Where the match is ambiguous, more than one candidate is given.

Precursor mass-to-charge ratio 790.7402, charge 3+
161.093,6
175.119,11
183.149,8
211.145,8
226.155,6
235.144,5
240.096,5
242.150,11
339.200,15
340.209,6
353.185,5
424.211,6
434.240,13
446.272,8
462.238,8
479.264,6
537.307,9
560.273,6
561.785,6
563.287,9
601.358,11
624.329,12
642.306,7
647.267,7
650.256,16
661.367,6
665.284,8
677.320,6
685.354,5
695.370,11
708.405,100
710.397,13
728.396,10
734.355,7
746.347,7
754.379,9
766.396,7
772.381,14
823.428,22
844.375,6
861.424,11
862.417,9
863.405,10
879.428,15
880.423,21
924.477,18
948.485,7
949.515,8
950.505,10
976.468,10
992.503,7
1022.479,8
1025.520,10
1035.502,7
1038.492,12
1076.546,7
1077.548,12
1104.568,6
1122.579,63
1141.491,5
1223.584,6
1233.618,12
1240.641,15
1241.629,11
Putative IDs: {"QPGPVTNGQLQQPTTGAASGGYIK": "highly likely"}
Modifications: none
Molecular formula: C102H164N30O35
Matched intensity: 34%
Bond coverage: 11 of 23
Source protein: Synaptosomal-associated protein 23 (SNAP23, O00161)
Measured neutral mass: 2369.199 Da
Order not shown by the fragments: Q1-V5, T6-Q9, G20-K24
Peaks accounted for:
161.093,6 unassigned
175.119,11 unassigned
183.149,8 unassigned
211.145,8 unassigned
226.155,6 unassigned
235.144,5 unassigned
240.096,5 unassigned
242.150,11 unassigned
339.200,15 unassigned
340.209,6 unassigned
353.185,5 unassigned
424.211,6 unassigned
434.240,13 unassigned
446.272,8 unassigned
462.238,8 b5-17
479.264,6 b5
537.307,9 y5
560.273,6 unassigned
561.785,6 y12^2+
563.287,9 b6-17
601.358,11 unassigned
624.329,12 y6
642.306,7 unassigned
647.267,7 unassigned
650.256,16 unassigned
661.367,6 unassigned
665.284,8 unassigned
677.320,6 b7-17
685.354,5 unassigned
695.370,11 y7
708.405,100 unassigned
710.397,13 unassigned
728.396,10 unassigned
734.355,7 b8-17
746.347,7 unassigned
754.379,9 unassigned
766.396,7 y8
772.381,14 unassigned
823.428,22 y9
844.375,6 unassigned
861.424,11 b9-18
862.417,9 b9-17
863.405,10 unassigned
879.428,15 b9
880.423,21 unassigned
924.477,18 y10
948.485,7 unassigned
949.515,8 unassigned
950.505,10 unassigned
976.468,10 unassigned
992.503,7 b10
1022.479,8 unassigned
1025.520,10 y11
1035.502,7 unassigned
1038.492,12 unassigned
1076.546,7 unassigned
1077.548,12 unassigned
1104.568,6 y12-18
1122.579,63 y12
1141.491,5 unassigned
1223.584,6 unassigned
1233.618,12 y13-17
1240.641,15 unassigned
1241.629,11 unassigned

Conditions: The biological source of the sample is Homo sapiens. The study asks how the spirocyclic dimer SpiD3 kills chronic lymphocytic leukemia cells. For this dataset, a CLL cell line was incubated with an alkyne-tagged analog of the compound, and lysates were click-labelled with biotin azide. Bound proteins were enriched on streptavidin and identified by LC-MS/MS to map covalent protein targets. Conditions of this sample: strain: OSU-CLL; material: cells; treatment: alkyne-tagged analog 19; time: 2 h; extract: click-chemistry biotin azide streptavidin pull-down, tryptic digest. Digestion protease: trypsin. Tandem mass spectra were obtained on Orbitrap Fusion Lumos by means of HCD fragmentation.